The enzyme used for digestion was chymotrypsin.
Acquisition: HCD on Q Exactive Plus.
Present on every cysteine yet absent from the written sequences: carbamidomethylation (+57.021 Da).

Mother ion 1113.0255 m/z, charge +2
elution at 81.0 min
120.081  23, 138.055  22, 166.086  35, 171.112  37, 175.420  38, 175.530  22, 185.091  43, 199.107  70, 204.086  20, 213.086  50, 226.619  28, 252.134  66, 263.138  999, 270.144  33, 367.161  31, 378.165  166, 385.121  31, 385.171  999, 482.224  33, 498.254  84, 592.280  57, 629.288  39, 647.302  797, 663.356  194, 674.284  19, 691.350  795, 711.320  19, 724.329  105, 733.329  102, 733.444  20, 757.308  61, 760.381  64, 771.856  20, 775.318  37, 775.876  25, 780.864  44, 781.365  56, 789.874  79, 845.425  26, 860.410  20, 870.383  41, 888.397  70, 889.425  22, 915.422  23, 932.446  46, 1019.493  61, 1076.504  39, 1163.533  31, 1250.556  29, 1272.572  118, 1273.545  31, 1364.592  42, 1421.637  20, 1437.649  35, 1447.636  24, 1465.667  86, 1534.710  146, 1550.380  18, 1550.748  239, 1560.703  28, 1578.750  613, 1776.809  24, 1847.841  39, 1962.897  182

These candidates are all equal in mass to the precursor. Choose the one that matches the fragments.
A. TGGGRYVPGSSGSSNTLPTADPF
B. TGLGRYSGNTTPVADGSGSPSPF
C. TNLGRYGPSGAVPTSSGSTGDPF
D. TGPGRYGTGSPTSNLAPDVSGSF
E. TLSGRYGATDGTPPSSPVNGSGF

Answer: A
Matched b and y ions: 21 for A, 3 for B, 5 for C, 1 for D and 2 for E.

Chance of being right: 0.99
Ion assignments: 385.171: int(PTAD), 263.138: y_2, 647.302: y_6, 691.350: b_7, 1578.750: b_17, 1550.748: a_17, 663.356: a_7, 1962.897: b_21, 378.165: y_3, 1534.710: y_16, 724.329: b_16-H2O²⁺, 733.329: b_16²⁺, 1465.667: b_16, 789.874: b_17²⁺, 199.107: int(PT), 252.134: int(PTA-H2O), 760.381: y_7, 1019.493: b_11, 592.280: b_6, 781.365: b_17-NH3²⁺, 213.086: int(DP), 932.446: b_10, 780.864: b_17-H2O²⁺, 185.091: int(DP-CO), 1364.592: b_15, 1076.504: b_12, 629.288: y_6-H2O, 171.112: int(PT-CO), 1437.649: y_15, 166.086: y_1, 482.224: int(PTADP), 270.144: int(PTA), 1163.533: b_13, 1250.556: b_14, 845.425: b_9, 1447.636: b_16-H2O, 120.081: F immonium, 915.422: b_10-NH3